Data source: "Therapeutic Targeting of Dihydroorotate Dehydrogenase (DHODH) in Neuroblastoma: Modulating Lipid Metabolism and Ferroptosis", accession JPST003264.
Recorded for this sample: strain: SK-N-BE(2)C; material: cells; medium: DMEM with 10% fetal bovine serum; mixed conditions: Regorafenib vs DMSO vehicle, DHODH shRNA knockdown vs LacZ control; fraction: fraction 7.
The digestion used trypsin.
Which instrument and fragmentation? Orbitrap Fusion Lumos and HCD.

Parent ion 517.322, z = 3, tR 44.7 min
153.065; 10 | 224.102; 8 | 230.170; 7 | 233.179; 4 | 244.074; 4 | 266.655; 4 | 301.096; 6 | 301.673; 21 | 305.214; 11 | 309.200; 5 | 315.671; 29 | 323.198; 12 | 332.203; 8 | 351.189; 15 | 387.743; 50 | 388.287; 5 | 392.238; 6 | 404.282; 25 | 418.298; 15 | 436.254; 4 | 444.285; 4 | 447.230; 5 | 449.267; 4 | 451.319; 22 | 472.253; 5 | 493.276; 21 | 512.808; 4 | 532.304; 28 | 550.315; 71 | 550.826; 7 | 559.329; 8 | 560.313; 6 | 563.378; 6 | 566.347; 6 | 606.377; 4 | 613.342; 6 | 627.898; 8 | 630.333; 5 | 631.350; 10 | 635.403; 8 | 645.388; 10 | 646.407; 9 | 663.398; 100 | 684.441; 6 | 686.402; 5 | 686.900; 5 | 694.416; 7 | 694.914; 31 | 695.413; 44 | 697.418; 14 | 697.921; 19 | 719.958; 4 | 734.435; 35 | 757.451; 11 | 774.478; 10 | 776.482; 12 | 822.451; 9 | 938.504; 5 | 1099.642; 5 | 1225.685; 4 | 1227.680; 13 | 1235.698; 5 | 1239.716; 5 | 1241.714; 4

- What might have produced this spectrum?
  (tmtpro)-VRVDLPDK(tmtpro) [high]

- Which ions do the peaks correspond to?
  cleaved tag 305.214; y3-H2O 2+ 323.198; y3 2+ 332.203; b4 2+ 387.743; b1 404.282; b5 2+ 444.285; y1 451.319; y2 566.347; y3-H2O 645.388; y3 663.398; b4-NH3 757.451; b4 774.478; y4 776.482; b7 1099.642

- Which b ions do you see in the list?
  b1, b4, b5 and b7.

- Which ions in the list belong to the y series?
  y1, y2, y3 and y4.

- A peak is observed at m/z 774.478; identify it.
  m/z 774.478 is labelled b4, which refers to the first 4 residues (VRVD), charge 1+.